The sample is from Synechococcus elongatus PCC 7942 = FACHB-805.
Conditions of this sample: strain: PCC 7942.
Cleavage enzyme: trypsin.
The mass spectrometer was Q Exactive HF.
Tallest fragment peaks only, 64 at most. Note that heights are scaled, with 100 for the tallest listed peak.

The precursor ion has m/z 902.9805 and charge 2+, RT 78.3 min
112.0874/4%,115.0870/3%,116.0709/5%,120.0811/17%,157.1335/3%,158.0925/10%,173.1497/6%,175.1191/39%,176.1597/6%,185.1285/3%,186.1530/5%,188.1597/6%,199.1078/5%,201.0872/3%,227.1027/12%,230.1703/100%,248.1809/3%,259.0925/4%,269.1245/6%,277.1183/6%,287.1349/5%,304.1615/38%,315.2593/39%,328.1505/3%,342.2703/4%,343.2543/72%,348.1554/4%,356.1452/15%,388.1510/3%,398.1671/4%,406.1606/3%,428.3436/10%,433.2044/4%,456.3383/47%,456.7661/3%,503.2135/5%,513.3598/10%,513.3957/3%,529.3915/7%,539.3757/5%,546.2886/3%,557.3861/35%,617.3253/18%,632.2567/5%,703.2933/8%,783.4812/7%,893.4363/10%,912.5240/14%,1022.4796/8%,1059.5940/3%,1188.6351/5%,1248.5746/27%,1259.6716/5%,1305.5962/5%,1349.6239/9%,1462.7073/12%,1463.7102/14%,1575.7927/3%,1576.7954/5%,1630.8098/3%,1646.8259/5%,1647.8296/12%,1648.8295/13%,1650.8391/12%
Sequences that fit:
1) (tmt)-LLTPEEFEAIEER (prob. 99%)
Modifications: a TMT 6/10/11-plex tag on the N-terminus; Theoretical neutral mass: 1803.9457 Da; Mass error: +0.4 ppm; Share of listed intensity explained: 84%; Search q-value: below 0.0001; Source protein: DUF3727 domain-containing protein (Synpcc7942_2397, Q31KJ2); Location: 153-165; Observed mass: 1803.946 Da
Assignments: 175.1191 = y1, 304.1615 = y2, 433.2044 = y3, 546.2886 = y4, 617.3253 = y5, 893.4363 = y7, 1022.4796 = y8, 1248.5746 = y10, 1349.6239 = y11, 1462.7073 = y12, 343.2543 = b1, 456.3383 = b2, 557.3861 = b3, 783.4812 = b5, 912.5240 = b6, 1059.5940 = b7, 1188.6351 = b8, 1259.6716 = b9, 158.0925 = y1-NH3, 287.1349 = y2-NH3, 539.3757 = b3-H2O, 315.2593 = a1, 428.3436 = a2, 529.3915 = a3, 157.1335 = int. AI-CO, 185.1285 = int. AI, 199.1078 = int. TP, 201.0872 = int. EA, 227.1027 = int. PE, 259.0925 = int. EE, 277.1183 = int. EF, 328.1505 = int. TPE, 348.1554 = int. FEA, 356.1452 = int. PEE, 388.1510 = int. EEF-H2O, 406.1606 = int. EEF, 503.2135 = int. PEEF, 632.2567 = int. PEEFE, 703.2933 = int. PEEFEA, 112.0874 = Imm-R-NH3, 120.0811 = Imm-F, 230.1703 = tag ion, 1463.7102 = y12 isotope